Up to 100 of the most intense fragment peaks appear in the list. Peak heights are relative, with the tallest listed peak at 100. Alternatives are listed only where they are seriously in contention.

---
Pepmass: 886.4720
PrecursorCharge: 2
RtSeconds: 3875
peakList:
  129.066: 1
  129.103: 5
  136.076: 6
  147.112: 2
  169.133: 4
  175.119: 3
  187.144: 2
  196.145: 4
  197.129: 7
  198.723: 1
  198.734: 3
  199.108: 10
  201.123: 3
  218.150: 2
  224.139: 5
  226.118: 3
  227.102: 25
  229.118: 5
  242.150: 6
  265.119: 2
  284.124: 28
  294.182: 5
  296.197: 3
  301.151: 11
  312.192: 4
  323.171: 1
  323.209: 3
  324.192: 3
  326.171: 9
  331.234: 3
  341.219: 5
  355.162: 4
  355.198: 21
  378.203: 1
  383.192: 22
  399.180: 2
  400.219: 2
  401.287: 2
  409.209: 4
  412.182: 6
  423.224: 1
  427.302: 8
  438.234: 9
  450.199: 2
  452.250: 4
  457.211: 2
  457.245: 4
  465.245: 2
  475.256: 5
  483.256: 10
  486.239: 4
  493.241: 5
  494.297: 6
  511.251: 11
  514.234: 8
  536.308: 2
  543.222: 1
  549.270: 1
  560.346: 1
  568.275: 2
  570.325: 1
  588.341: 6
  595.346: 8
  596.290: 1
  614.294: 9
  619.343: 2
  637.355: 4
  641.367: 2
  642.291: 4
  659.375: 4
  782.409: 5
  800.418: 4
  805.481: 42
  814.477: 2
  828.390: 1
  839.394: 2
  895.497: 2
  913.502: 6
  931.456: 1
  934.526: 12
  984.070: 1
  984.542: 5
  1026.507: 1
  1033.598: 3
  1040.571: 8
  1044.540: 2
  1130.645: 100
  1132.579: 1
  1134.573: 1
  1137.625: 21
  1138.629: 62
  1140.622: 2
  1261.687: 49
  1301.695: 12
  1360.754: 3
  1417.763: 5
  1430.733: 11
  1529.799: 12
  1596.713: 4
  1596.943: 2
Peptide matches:
  GAPEGVMPVEPLTYLAK - confident, 99%
Modifications: none | Monoisotopic mass: 1770.9226 Da | Precursor mass error: +3.9 ppm | Share of listed intensity explained: 55% | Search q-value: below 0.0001 | Observed mass: 1770.929 Da
Matched peaks: 129.066 = b2; 129.103 = y1-H2O; 136.076 = Y immonium; 147.112 = y1; 201.123 = y2-NH3; 218.150 = y2; 226.118 = b3; 284.124 = int PEG; 294.182 = int PLT-H2O; 312.192 = int PLT; 326.171 = int PVE; 331.234 = y3; 355.162 = b4; 378.203 = int LTY; 383.192 = int PEGV; 412.182 = b5; 423.224 = int PVEP; 457.211 = int MPVE; 475.256 = int PLTY; 483.256 = a6; 493.241 = b6-H2O; 494.297 = y4; 511.251 = b6; 514.234 = int PEGVM; 536.308 = int PVEPL; 588.341 = int PLTYL; 595.346 = y5; 614.294 = a7; 637.355 = int PVEPLT; 642.291 = b7; 659.375 = int PLTYLA; 805.481 = y7; 934.526 = y8; 1033.598 = y9; 1130.645 = y10; 1261.687 = y11; 1360.754 = y12; 1417.763 = y13; 1529.799 = y14-NH3
Probable co-eluting peptide: QLVEYPPENIGEILR, 2+, precursor 885.48. Ions: 175.119 = y1; 242.150 = b2; 341.219 = b3; 401.287 = y3; 814.477 = y7; 1040.571 = y9; 1137.625 = y10

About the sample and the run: Sample from Schistosoma mansoni. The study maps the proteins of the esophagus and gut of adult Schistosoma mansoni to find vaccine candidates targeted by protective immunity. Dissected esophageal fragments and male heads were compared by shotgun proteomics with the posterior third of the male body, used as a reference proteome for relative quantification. Experimental condition: material: esophageal fragment; time: adult, 45 days after mouse infection. Digestion of the proteins employed trypsin.